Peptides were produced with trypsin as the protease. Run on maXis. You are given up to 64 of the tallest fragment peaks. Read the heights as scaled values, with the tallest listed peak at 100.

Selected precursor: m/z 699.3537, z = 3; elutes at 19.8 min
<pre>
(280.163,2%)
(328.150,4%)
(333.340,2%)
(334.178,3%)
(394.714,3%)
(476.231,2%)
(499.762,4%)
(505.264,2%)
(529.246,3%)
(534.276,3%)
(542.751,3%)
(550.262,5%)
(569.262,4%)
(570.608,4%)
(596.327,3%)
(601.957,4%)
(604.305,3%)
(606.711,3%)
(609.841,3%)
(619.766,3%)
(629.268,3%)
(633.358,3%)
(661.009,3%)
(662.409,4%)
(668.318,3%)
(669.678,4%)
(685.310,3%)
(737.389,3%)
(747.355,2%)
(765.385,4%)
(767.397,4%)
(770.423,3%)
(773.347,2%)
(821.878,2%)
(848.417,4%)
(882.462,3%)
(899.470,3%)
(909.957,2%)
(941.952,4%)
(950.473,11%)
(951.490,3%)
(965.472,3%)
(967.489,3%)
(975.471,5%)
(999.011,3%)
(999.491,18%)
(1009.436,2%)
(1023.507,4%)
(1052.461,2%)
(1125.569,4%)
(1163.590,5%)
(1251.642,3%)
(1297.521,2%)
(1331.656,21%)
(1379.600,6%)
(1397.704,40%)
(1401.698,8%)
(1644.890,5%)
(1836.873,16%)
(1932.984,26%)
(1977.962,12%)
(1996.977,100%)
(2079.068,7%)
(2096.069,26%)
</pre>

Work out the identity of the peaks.
y(5) = 633.358; y(6) +H = 770.423; y(7) +E = 899.470; y(8)(2+) +V = 499.762; y(11) +SM[Oxidation]V = 1331.656; y(16)(2+) = 950.473; y(17) +P = 1996.977; y(17)(2+) = 999.011; b(7) = 765.385; b(16) = 1836.873; b(17)(2+) +L = 975.471; y(16)-17(2+) = 941.952; y(17)-64 = 1932.984; a(7) = 737.389

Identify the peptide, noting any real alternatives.
VPEARPN[Deamidated]SM[Oxidation]VVEHPEFLK
Probability: 95%
Could also be: nothing close

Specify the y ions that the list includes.
y5, y6, y7, y8, y11, y16 and y17.

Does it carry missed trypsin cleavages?
Zero.

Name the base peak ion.
The ion y(17) gives the peak at m/z 1996.977; it corresponds to the last 17 residues (PEARPNSMVVEHPEFLK), charge 1+.